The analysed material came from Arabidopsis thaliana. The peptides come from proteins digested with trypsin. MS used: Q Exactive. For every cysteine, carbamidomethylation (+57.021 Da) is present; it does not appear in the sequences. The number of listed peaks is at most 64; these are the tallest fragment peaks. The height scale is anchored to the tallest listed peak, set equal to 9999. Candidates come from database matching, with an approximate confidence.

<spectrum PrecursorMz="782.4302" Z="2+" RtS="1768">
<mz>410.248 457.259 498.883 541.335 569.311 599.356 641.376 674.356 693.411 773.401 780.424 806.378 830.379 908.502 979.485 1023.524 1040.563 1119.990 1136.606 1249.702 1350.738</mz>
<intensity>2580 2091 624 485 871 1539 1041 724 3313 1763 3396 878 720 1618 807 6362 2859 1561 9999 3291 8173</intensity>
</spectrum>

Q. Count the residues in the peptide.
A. Length: 14 residues.

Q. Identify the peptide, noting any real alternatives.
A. NVTILDQSPHQLAK
Est. probability: 0.99
Competing matches: none close

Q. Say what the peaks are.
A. {"1136.606": "y10", "1350.738": "y12", "1023.524": "y9", "780.424": "y7", "693.411": "y6", "1249.702": "y11", "410.248": "b4-H2O", "908.502": "y8", "541.335": "b5"}

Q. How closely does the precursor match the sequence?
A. +2.7 ppm, based on a calculated m/z of 782.4281.

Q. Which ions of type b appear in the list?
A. b5.